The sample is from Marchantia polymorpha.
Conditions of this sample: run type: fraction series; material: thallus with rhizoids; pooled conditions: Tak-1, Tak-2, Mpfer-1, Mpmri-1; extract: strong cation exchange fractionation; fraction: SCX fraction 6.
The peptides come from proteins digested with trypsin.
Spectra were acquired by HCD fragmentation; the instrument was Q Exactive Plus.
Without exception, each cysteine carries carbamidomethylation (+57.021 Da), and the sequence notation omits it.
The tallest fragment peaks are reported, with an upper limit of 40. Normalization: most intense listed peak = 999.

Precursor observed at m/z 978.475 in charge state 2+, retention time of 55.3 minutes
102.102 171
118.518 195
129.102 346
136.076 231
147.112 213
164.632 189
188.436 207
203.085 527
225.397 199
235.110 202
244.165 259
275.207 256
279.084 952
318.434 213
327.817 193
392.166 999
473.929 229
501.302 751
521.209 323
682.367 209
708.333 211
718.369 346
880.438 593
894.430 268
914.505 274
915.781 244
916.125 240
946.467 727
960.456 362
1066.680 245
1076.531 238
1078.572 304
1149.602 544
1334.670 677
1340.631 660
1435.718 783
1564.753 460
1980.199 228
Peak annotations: 147.112 (y1); 275.207 (y2); 501.302 (y4); 880.438 (y7); 1078.572 (y9); 1149.602 (y10); 1334.670 (y12); 1435.718 (y13); 718.369 (y13 2+); 279.084 (b2); 392.166 (b3); 521.209 (b4); 129.102 (y1-H2O); 946.467 (p-CH4SO 2+); 136.076 (imm Y)
Leading candidate: M(+15.99)MLETGQAVVYSEPEKK
Chance of being right: 50%
Not ruled out: MM(+15.99)LETGQAVVYSEPEKK (45%)